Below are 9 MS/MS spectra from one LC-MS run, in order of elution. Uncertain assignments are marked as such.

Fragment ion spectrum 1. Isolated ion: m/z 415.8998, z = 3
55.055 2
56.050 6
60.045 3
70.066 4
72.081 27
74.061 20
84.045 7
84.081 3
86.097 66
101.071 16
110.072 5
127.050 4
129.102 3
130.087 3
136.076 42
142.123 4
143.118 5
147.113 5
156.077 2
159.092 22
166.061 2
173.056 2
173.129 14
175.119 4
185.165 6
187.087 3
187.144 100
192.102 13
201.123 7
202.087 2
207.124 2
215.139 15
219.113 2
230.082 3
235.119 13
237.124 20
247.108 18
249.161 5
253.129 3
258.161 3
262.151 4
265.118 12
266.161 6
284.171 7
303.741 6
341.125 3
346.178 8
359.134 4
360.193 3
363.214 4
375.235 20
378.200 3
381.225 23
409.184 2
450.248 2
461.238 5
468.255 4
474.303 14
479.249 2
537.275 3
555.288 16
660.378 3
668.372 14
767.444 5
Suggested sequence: TLYTVLSSPHK [99%]
Assigned peaks:
immonium S: 60.045
immonium P: 70.066
immonium V: 72.081
y1++: 74.061
immonium K-NH3: 84.081
immonium L/I: 86.097
immonium H: 110.072
y1-H2O: 129.102
y1-NH3: 130.087
immonium Y: 136.076
y1: 147.113
TV-CO internal: 173.129
a2: 187.144
TV internal: 201.123
PH-CO internal: 207.124
b2: 215.139
PH internal: 235.119
YT-CO internal: 237.124
YT-H2O internal: 247.108
YT internal: 265.118
y2-H2O: 266.161
y2: 284.171
b3-H2O: 360.193
y3-H2O: 363.214
b3: 378.200
y3: 381.225
SSPH internal: 409.184
y4-H2O: 450.248
b4-H2O: 461.238
y4: 468.255
b4: 479.249
y5-H2O: 537.275
y5: 555.288
y6: 668.372
y7: 767.444
Likely co-fragmented peptide: GDWVISR, 2+, precursor 416.72. Ions: b2 173.056, y1 175.119, y2 262.151, b3 359.134, y3 375.235, y4 474.303, y5 660.378

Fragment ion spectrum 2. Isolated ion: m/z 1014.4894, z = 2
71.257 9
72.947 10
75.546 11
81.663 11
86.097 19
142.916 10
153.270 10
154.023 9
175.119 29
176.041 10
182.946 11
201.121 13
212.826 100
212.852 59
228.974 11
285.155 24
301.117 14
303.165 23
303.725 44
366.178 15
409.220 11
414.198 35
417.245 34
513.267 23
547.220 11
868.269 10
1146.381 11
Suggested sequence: LDGQVIDHYPASEADLER [60%]
Assigned peaks:
immonium L/I: 86.097
y1: 175.119
a2: 201.121
GQV internal: 285.155
DGQ internal: 301.117
IDH internal: 366.178
b4: 414.198
y3: 417.245
b5: 513.267

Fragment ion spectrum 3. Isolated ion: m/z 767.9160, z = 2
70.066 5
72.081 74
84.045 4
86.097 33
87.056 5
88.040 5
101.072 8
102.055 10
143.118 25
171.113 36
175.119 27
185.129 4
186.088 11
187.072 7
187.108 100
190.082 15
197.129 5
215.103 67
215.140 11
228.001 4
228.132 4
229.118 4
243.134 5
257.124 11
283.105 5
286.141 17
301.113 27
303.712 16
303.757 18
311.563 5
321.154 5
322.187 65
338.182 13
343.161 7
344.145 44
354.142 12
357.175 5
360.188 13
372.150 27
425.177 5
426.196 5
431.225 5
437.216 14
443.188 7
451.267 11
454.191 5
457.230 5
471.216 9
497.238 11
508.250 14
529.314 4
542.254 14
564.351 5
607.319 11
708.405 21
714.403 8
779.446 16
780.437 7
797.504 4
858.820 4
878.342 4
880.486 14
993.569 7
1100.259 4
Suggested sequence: VADGQALTAGSIIYR [99%]
Assigned peaks:
immonium V: 72.081
immonium Q-NH3: 84.045
immonium L/I: 86.097
immonium D: 88.040
immonium Q: 101.072
a2: 143.118
b2: 171.113
y1: 175.119
GQA internal: 257.124
b3: 286.141
DGQ internal: 301.113
y2-NH3: 321.154
y2: 338.182
b4: 343.161
ADGQ internal: 372.150
y3: 451.267
b5-NH3: 454.191
b5: 471.216
b6: 542.254
y4: 564.351
y6: 708.405
y7: 779.446
y8: 880.486
y9: 993.569
Likely co-fragmented peptide: DVELNDDQVADFR, 2+, precursor 768.35. Ions: b2 215.103, y2 322.187, b3 344.145, y3 437.216, b4 457.230, y4 508.250, y5 607.319

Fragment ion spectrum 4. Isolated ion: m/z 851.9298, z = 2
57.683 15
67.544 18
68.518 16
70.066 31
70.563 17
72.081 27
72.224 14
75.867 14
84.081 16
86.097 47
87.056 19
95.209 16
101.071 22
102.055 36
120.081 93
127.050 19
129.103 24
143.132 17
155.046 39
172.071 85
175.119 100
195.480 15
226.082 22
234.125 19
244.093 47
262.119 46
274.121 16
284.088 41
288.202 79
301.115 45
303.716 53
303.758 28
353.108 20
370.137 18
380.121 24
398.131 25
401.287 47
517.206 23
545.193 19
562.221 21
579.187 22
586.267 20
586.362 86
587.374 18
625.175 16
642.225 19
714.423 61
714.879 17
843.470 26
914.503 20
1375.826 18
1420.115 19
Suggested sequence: GNENFNLAEQGQILR [99%]
Assigned peaks:
immonium L/I: 86.097
immonium N: 87.056
immonium Q: 101.071
immonium E: 102.055
immonium F: 120.081
b2-NH3: 155.046
b2: 172.071
y1: 175.119
NE-H2O internal: 226.082
NF-CO internal: 234.125
NE internal: 244.093
NF internal: 262.119
b3-NH3: 284.088
y2: 288.202
b3: 301.115
b4-NH3: 398.131
y3: 401.287
b5-NH3: 545.193
b5: 562.221
y5: 586.362
y6: 714.423
y7: 843.470
y8: 914.503

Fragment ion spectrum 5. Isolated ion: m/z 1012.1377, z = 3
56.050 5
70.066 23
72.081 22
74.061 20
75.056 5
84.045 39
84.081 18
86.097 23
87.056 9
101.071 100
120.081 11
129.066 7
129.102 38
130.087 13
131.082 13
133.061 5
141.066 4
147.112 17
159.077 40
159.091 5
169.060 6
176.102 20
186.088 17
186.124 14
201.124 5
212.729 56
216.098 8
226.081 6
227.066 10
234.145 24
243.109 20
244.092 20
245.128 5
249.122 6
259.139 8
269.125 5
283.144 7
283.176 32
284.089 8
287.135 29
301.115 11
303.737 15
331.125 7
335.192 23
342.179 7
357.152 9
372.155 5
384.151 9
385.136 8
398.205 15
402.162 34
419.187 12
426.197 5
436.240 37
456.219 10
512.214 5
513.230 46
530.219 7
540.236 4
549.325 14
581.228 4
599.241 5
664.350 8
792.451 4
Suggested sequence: TGQDQSLNQNVPGKDDPFENWDITTSK [90%]
Assigned peaks:
immonium P: 70.066
immonium V: 72.081
y1++: 74.061
immonium E-H2O: 84.045
immonium K-NH3: 84.081
immonium L/I: 86.097
immonium N: 87.056
immonium Q: 101.071
immonium F: 120.081
y1-H2O: 129.102
y1-NH3: 130.087
a2: 131.082
b2-H2O: 141.066
y1: 147.112
b2: 159.077
immonium W: 159.091
y2: 234.145
a3: 259.139
b3-H2O: 269.125
PGK internal: 283.176
b3: 287.135
GQD internal: 301.115
DQS internal: 331.125
y3: 335.192
QNV internal: 342.179
NQN internal: 357.152
b4-H2O: 384.151
b4-NH3: 385.136
PGKD internal: 398.205
b4: 402.162
y4: 436.240
NQNV internal: 456.219
b5-H2O: 512.214
PGKDD internal: 513.230
b5: 530.219
y5: 549.325
b6-H2O: 599.241
y6: 664.350

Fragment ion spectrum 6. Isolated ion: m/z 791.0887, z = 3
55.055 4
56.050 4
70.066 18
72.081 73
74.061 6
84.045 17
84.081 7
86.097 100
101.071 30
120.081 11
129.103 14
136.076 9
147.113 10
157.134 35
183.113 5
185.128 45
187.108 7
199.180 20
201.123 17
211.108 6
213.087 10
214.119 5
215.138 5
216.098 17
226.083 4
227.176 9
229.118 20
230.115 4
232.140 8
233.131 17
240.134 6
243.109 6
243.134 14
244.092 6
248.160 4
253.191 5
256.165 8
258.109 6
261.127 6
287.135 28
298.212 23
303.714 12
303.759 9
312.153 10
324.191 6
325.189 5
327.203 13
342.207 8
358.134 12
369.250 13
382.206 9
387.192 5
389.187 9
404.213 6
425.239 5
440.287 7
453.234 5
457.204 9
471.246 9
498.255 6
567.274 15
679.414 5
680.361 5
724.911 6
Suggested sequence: AIIAAGTVVNQDVQPDVIYQEK [90%]
Assigned peaks:
immonium P: 70.066
immonium V: 72.081
y1++: 74.061
immonium E-H2O: 84.045
immonium K-NH3: 84.081
immonium L/I: 86.097
immonium Q: 101.071
y1-H2O: 129.103
immonium Y: 136.076
y1: 147.113
a2: 157.134
TV-H2O internal: 183.113
b2: 185.128
II-CO internal: 199.180
TV internal: 201.123
PD internal: 213.087
VN internal: 214.119
QD-CO internal: 216.098
II internal: 227.176
AGT internal: 230.115
NQ internal: 243.109
QD internal: 244.092
IAA internal: 256.165
QE internal: 258.109
b3: 298.212
PDV internal: 312.153
VQP internal: 325.189
NQD internal: 358.134
b4: 369.250
y3-NH3: 387.192
y3: 404.213
PDVI internal: 425.239
b5: 440.287
VNQD internal: 457.204
y4: 567.274
b8-H2O: 679.414
y5: 680.361

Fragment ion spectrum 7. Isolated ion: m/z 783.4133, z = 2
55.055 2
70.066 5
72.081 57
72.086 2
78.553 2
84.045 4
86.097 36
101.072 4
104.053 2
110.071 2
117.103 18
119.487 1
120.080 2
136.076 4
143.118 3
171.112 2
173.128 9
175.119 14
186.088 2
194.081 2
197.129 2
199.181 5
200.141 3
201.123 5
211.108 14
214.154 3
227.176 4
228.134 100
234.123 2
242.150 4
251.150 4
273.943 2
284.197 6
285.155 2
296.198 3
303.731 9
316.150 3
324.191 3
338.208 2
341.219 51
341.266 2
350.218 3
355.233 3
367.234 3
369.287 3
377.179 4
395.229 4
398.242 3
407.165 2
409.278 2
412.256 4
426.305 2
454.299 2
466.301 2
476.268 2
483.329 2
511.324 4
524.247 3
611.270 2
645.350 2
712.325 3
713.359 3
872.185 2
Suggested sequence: VQLLGITETSFSDR [99%]
Assigned peaks:
immonium V: 72.081
immonium E-H2O: 84.045
immonium L/I: 86.097
immonium Q: 101.072
immonium F: 120.080
LG-CO internal: 143.118
LG internal: 171.112
y1: 175.119
LL-CO internal: 199.181
a2: 200.141
b2-NH3: 211.108
QL-CO internal: 214.154
LL internal: 227.176
b2: 228.134
QL internal: 242.150
LLG internal: 284.197
b3-NH3: 324.191
b3: 341.219
QLL internal: 355.233
y3: 377.179
QLLG internal: 412.256
a4: 426.305
b4: 454.299
a5: 483.329
b5: 511.324
y4: 524.247
y6: 712.325

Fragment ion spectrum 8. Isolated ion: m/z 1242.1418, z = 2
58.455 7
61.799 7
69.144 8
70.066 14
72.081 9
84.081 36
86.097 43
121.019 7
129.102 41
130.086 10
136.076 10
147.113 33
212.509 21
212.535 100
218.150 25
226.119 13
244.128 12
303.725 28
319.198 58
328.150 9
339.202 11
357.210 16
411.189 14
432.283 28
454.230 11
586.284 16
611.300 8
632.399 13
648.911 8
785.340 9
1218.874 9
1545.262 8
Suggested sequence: DKLNDAYNNYVPETTISLITAK [90%]
Assigned peaks:
immonium P: 70.066
immonium V: 72.081
immonium K-NH3: 84.081
immonium L/I: 86.097
y1-H2O: 129.102
y1-NH3: 130.086
immonium Y: 136.076
y1: 147.113
y2: 218.150
b2-H2O: 226.119
b2: 244.128
y3: 319.198
PET internal: 328.150
b3-H2O: 339.202
b3: 357.210
y4: 432.283
b4-NH3: 454.230
b5: 586.284
y6: 632.399

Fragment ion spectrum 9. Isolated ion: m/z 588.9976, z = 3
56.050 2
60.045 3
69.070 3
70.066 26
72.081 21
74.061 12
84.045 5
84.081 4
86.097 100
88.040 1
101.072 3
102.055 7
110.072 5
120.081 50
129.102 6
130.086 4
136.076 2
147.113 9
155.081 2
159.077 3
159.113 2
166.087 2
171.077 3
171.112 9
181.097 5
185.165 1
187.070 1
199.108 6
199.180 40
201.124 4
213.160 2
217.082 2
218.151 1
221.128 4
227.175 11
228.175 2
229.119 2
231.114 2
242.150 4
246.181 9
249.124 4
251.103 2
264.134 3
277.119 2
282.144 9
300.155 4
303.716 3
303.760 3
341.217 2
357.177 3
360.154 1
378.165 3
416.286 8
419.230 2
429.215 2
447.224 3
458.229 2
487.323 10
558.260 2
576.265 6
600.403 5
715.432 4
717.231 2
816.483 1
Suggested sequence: IIPTTFEFTDIAGIVK [99%]
Assigned peaks:
immonium P: 70.066
immonium V: 72.081
y1++: 74.061
immonium E-H2O: 84.045
immonium K-NH3: 84.081
immonium L/I: 86.097
immonium D: 88.040
immonium E: 102.055
immonium F: 120.081
y1-H2O: 129.102
y1-NH3: 130.086
y1: 147.113
GI internal: 171.112
PT-H2O internal: 181.097
IV-CO internal: 185.165
PT internal: 199.108
a2: 199.180
DI-CO internal: 201.124
IV internal: 213.160
TD internal: 217.082
TF-CO internal: 221.128
b2: 227.175
DI internal: 229.119
TF-H2O internal: 231.114
IAG internal: 242.150
y2: 246.181
TF internal: 249.124
FE internal: 277.119
PTT-H2O internal: 282.144
PTT internal: 300.155
AGIV internal: 341.217
DIAG internal: 357.177
TFE-H2O internal: 360.154
TFE internal: 378.165
y4: 416.286
PTTF internal: 447.224
y5: 487.323
PTTFE internal: 576.265
y6: 600.403
y7: 715.432
y8: 816.483

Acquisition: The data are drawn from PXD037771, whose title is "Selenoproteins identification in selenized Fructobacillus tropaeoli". Taxon: Fructobacillus tropaeoli. The study examines how the lactic acid bacterium Fructobacillus tropaeoli CRL 2034 makes selenoproteins. Cells were grown with 0 or 5 ppm selenium, and their cell-free extracts were separated by size-exclusion chromatography with selenium detection by ICP-MS. The main selenium peak was then digested and analysed by shotgun proteomics. The sample: strain: CRL 2034; material: cell-free extract; medium: MRSf; time: 24 h growth; extract: size-exclusion chromatography selenium peak fraction, trypsin digest. Protein digestion was performed with trypsin. Precursors were fragmented using HCD; instrument: Q Exactive HF.